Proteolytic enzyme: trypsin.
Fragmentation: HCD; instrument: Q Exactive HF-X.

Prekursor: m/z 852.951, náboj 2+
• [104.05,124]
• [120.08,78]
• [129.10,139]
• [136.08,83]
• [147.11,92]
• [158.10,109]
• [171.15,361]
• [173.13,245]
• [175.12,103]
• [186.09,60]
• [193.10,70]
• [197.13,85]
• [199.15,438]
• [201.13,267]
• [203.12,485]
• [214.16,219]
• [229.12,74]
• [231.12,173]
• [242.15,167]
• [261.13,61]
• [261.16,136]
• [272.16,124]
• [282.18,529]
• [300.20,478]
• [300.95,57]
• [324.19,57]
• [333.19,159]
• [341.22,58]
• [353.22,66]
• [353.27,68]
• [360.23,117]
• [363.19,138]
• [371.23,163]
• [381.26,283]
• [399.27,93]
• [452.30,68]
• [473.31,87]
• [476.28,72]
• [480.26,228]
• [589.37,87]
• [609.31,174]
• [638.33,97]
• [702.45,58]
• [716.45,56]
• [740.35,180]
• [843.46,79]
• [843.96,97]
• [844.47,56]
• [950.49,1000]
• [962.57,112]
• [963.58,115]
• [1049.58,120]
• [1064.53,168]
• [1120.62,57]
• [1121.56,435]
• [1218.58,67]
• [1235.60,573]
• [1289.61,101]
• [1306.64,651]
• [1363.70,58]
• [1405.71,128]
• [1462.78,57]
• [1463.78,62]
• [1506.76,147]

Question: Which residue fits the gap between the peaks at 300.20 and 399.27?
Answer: The gap comes to 99.07. The residue that fits is valine (V), residue mass 99.07.

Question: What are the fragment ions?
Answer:
- y1, 175.12
- y3, 333.19
- y4, 480.26
- y5, 609.31
- y6, 740.35
- y8, 950.49
- y9, 1064.53
- y10, 1121.56
- y11, 1235.60
- y12, 1306.64
- y13, 1405.71
- y14, 1506.76
- b2, 199.15
- b3, 300.20
- b4, 399.27
- y11-17, 1218.58
- y12-17, 1289.61
- b3-18, 282.18
- b4-18, 381.26
- a2, 171.15
- internal VT-28, 173.13
- internal AN, 186.09
- internal VT, 201.13
- internal TVA, 272.16
- internal VTVA, 371.23
- M immonium, 104.05
- F immonium, 120.08

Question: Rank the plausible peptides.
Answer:
#1 VVTVANGNPLMEFGTR | 99%
Probable co-eluting peptide: QIVENAGFEGSVIVNK/2 at m/z 852.46, with y1 147.11, b2 242.15, y2 261.16, b3 341.22, y3 360.23, y4 473.31, y10 1049.58, y11 1120.62, y13 1363.70, y14 1462.78